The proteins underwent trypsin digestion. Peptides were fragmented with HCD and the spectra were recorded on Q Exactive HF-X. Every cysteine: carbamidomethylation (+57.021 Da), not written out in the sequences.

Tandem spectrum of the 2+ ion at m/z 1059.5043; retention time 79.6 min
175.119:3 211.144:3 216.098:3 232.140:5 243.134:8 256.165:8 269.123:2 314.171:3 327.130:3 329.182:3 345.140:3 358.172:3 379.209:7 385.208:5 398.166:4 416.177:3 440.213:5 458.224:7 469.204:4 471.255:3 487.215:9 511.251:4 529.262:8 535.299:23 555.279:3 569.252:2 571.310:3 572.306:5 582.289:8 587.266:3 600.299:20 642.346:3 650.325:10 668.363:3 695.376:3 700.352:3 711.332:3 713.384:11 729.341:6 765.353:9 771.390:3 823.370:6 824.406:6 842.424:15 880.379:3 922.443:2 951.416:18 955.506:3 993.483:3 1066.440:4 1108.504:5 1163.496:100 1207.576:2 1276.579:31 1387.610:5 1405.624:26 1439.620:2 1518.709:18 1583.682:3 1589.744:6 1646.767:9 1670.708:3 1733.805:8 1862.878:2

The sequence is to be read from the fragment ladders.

At charge 2+, a precursor m/z of 1059.5043 gives a neutral mass of 2116.994 Da.

y ions: C-terminus first, starting mass water plus a proton (19.018):
y1 175.119: +156.101 = R
y2 232.140: +57.021 = G
y3 379.209: +147.069 = F
y? 535.299: +156.090 = a gap that fits R, or G + V (order open)
y? 650.325: +115.026 = D
y? 765.353: +115.028 = D
y? 880.379: +115.026 = D
y? 951.416: +71.037 = A
y? 1066.440: +115.024 = D
y? 1163.496: +97.056 = P
y? 1276.579: +113.083 = L/I
y? 1405.624: +129.045 = E
y? 1518.709: +113.085 = L/I
y? 1589.744: +71.035 = A
y? 1646.767: +57.023 = G
y? 1733.805: +87.038 = S
From the last y ion to the intact peptide (MH+): 384.20 = an unresolved gap

b ladder as read from the N-terminus, with a proton (1.007) as the base:
b? 256.165: +255.158 = a gap that fits R + V (order open)
b? 385.208: +129.043 = E
b? 529.262: +144.054 = a gap that fits G + S (order open)
b? 600.299: +71.037 = A
b? 713.384: +113.085 = L/I
b? 842.424: +129.040 = E
b? 955.506: +113.082 = L/I

Putting the steps together: <255.158>ESGALELPDADDD<156.090>FGR. This is not a full sequence. Mass does not tell L from I, so L stands for either.

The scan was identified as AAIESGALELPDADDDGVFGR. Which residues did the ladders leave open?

AAI weighs 255.158, for the gap of 255.158.
GV weighs 156.090, for the gap of 156.090.
Peptide mass: 2116.991 Da (calculated).

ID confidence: 0.99
Fragment ions: 175.119 y1, 211.144 LP internal, 216.098 SGA internal, 232.140 y2, 243.134 IE internal, 256.165 b3, 314.171 AIE internal, 329.182 SGAL internal, 345.140 ESGA internal, 379.209 y3, 385.208 b4, 511.251 b6-H2O, 529.262 b6, 535.299 y5, 572.306 a7, 582.289 b7-H2O, 600.299 b7, 650.325 y6, 695.376 b8-H2O, 713.384 b8, 765.353 y7, 842.424 b9, 880.379 y8, 951.416 y9, 955.506 b10, 1066.440 y10, 1163.496 y11, 1276.579 y12, 1387.610 y13-H2O, 1405.624 y13, 1518.709 y14, 1589.744 y15, 1646.767 y16, 1733.805 y17